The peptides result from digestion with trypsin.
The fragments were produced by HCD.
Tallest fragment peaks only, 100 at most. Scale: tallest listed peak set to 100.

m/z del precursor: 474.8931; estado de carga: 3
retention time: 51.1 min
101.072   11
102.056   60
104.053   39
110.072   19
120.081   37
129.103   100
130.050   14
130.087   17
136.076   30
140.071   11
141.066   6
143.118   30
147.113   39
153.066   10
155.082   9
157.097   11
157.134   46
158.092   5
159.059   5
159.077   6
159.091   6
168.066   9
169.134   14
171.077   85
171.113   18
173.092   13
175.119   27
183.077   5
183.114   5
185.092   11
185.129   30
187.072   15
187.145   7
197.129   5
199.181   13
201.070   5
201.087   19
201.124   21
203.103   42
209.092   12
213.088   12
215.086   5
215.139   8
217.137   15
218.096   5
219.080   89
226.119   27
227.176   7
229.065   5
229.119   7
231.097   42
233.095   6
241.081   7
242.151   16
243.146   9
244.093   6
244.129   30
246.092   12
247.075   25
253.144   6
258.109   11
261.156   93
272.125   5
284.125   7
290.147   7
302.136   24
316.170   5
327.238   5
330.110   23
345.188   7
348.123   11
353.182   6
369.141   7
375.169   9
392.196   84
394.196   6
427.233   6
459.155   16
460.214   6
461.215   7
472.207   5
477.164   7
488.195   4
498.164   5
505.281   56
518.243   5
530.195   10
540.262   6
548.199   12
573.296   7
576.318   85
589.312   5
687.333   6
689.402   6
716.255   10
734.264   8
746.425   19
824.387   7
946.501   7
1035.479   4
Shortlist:
  DMTEAEGLALMNK	0.99
Backbone bonds with an ion: 11 of 12; Precursor neutral mass: 1421.657 Da; Order taken from the database: D1-M2
Annotation:
  147.11 y1
  261.16 y2
  392.20 y3
  505.28 y4
  253.14 y4^2
  576.32 y5
  689.40 y6
  746.43 y7
  946.50 y9
  247.08 b2
  348.12 b3
  477.16 b4
  548.20 b5
  734.26 b7
  129.10 y1-H2O
  130.09 y1-NH3
  243.15 y2-H2O
  244.13 y2-NH3
  375.17 y3-NH3
  229.07 b2-H2O
  330.11 b3-H2O
  459.16 b4-H2O
  530.20 b5-H2O
  716.26 b7-H2O
  219.08 a2
  242.15 GLA internal
  258.11 AEG internal
  284.13 TEA-H2O internal
  302.14 TEA internal
  316.17 ALM internal
  102.06 imm E
  104.05 imm M